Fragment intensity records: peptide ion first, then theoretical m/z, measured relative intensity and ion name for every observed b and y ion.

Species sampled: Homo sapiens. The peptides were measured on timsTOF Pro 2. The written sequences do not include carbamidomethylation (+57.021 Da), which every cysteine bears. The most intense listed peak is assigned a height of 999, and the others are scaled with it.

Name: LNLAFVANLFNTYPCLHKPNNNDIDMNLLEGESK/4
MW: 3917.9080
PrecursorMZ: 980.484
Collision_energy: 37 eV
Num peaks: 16
228.134 298 b2
341.218 439 b3
412.255 560 b4
445.235 999 y8(2+)
549.251 293 y5
559.324 373 b5
658.392 237 b6
662.336 282 y6
729.429 494 b7
889.463 389 y8
956.556 182 b9
965.962 161 y17(2+)
1103.625 681 b10
1219.576 641 y21(2+)
1301.107 252 y22(2+)
1318.715 121 b12

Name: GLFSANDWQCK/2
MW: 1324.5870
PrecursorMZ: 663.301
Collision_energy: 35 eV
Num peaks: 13
307.143 185 y2
318.181 516 b3
405.213 364 b4
435.202 556 y3
621.281 417 y4
705.320 681 b7
736.308 66 y5
850.351 351 y6
891.400 522 b8
921.388 787 y7
1008.420 999 y8
1155.489 596 y9
1179.489 384 b10

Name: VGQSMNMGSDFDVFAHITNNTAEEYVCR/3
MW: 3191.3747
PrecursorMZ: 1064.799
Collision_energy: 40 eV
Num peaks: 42
285.156 278 b3
335.150 460 y2
434.218 500 y3
503.228 465 b5
597.281 335 y4
617.271 318 b6
726.324 346 y5
748.312 482 b7
803.868 494 y13(2+)
805.333 369 b8
839.386 414 y14(2+)
855.367 187 y6
862.364 329 b16(2+)
892.365 386 b9
912.920 449 y15(2+)
918.906 613 b17(2+)
926.404 403 y7
962.455 511 y16(2+)
969.430 449 b18(2+)
1007.392 363 b10
1019.968 369 y17(2+)
1026.451 551 b19(2+)
1027.451 358 y8
1083.473 363 b20(2+)
1093.502 517 y18(2+)
1133.996 324 b21(2+)
1151.016 999 y19(2+)
1154.460 204 b11
1194.532 261 y20(2+)
1223.042 494 y21(2+)
1234.036 539 b23(2+)
1255.537 153 y10
1269.487 301 b12
1288.563 568 y22(2+)
1345.584 494 y23(2+)
1356.585 494 y11
1368.556 114 b13
1380.089 199 b25(2+)
1411.104 397 y24(2+)
1429.623 335 b26(2+)
1454.620 324 y25(2+)
1469.669 369 y12

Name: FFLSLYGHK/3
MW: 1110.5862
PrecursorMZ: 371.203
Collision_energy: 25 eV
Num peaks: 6
295.144 580 b2
341.193 979 y3
495.260 513 b4
504.257 405 y4
617.341 432 y5
704.373 999 y6

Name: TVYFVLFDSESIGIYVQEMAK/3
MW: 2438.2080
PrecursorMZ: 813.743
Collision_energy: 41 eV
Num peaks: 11
478.233 879 y4
606.292 541 y5
610.324 999 b5
705.360 698 y6
723.408 578 b6
868.423 806 y7
870.476 433 b7
981.507 518 y8
1038.521 409 y18(2+)
1038.529 313 y9
1201.578 698 b10

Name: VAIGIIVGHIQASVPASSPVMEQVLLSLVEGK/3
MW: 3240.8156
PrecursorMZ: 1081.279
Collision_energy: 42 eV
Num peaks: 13
333.177 973 y3
567.386 999 b6
586.861 601 b12(2+)
632.361 300 y6
745.445 530 y7
858.529 583 y8
942.511 813 y18(2+)
1079.090 416 b22(2+)
1101.678 831 b11
1143.120 592 b23(2+)
1214.699 239 y11
1259.747 619 b13
1358.815 645 b14

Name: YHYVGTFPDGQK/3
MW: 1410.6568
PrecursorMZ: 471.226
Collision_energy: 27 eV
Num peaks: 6
301.130 551 b2
544.273 708 y5
563.261 456 b4
620.283 999 b5
721.330 385 b6
868.399 315 b7

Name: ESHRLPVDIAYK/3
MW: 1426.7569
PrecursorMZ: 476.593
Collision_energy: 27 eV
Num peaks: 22
247.652 47 y4(2+)
310.176 694 y2
360.693 906 b6(2+)
381.213 404 y3
403.226 999 y7(2+)
467.741 466 b8(2+)
494.297 419 y4
510.242 362 b4
537.819 280 y9(2+)
559.801 461 b10(2+)
606.348 611 y10(2+)
609.324 461 y5
623.326 709 b5
641.333 47 b11(2+)
649.864 419 y11(2+)
708.393 595 y6
805.445 637 y7
819.447 342 b7
918.529 109 y8
934.474 430 b8
1047.558 362 b9
1118.595 145 b10

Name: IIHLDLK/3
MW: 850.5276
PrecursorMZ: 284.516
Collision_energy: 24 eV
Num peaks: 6
313.187 999 y5(2+)
364.234 449 b3
375.224 291 y3
477.318 341 b4
488.308 405 y4
625.367 436 y5